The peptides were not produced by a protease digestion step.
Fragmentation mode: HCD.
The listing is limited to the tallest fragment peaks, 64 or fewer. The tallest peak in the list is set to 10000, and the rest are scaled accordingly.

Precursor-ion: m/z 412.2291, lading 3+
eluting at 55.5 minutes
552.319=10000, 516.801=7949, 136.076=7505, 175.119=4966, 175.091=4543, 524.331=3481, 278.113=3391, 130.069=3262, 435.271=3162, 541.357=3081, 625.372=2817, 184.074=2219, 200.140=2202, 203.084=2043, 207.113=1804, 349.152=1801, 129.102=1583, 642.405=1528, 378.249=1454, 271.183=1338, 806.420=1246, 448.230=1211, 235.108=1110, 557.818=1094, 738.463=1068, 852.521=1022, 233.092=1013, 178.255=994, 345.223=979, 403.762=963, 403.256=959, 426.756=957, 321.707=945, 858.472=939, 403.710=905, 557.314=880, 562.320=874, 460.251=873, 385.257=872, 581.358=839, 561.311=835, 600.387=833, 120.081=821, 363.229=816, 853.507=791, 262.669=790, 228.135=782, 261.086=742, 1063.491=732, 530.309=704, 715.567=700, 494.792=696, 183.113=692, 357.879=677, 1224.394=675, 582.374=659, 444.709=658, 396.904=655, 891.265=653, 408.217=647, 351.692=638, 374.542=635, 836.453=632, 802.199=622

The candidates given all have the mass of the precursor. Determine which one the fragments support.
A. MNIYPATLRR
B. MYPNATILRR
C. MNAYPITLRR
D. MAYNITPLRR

D, that is, MAYNITPLRR. Looking at matched b and y ions, we get 2 for A, 2 for B, 3 for C and 10 for D.

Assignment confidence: secure, 99%
Marked peaks: immonium Y 136.076, a2 175.091, y1 175.119, internal NI-28 200.140, b2 203.084, internal AY-28 207.113, internal NI 228.135, internal AY 235.108, y4-17^2 262.669, y4^2 271.183, internal YN 278.113, y5^2 321.707, internal AYN 349.152, y6^2 378.249, y7-17^2 426.756, y7^2 435.271, y8^2 516.801, y4-17 524.331, y4 541.357, y9^2 552.319, y5-17 625.372, y5 642.405, y6-17 738.463